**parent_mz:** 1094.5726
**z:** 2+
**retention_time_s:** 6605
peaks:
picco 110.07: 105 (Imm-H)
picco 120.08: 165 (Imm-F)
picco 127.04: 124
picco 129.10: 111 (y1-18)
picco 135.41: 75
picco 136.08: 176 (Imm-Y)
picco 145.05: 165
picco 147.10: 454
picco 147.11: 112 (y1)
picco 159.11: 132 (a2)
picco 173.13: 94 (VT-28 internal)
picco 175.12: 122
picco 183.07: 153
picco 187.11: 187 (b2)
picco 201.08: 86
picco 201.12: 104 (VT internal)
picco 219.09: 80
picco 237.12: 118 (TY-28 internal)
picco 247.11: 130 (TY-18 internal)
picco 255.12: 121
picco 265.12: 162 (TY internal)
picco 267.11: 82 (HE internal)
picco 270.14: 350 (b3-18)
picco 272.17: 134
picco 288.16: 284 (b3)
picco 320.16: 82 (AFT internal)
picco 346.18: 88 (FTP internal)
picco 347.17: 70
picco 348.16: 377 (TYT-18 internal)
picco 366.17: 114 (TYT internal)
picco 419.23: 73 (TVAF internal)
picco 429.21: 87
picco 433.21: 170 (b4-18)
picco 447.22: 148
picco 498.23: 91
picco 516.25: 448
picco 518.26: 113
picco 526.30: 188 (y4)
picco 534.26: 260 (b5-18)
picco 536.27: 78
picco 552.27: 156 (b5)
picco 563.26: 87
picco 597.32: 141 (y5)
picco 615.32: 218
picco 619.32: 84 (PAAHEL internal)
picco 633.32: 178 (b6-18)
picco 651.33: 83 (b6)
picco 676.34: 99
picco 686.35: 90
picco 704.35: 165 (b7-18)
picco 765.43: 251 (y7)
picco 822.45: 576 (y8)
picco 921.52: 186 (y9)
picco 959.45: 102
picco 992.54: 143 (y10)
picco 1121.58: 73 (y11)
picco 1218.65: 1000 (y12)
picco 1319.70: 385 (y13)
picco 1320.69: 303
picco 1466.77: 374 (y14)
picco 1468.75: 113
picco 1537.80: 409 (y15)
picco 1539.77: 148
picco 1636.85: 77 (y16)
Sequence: SVTYTVAFTPEAVGPAAHELK
Posterior probability: 0.99
PTMs: none
Calculated monoisotopic mass: 2187.1212 Da
Precursor error: +4.3 ppm
Species: Chlamydomonas reinhardtii

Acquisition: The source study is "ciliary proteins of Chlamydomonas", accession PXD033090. The sample material stems from Chlamydomonas reinhardtii. Protein cleavage by trypsin. How were the spectra acquired? On Q Exactive HF, using HCD.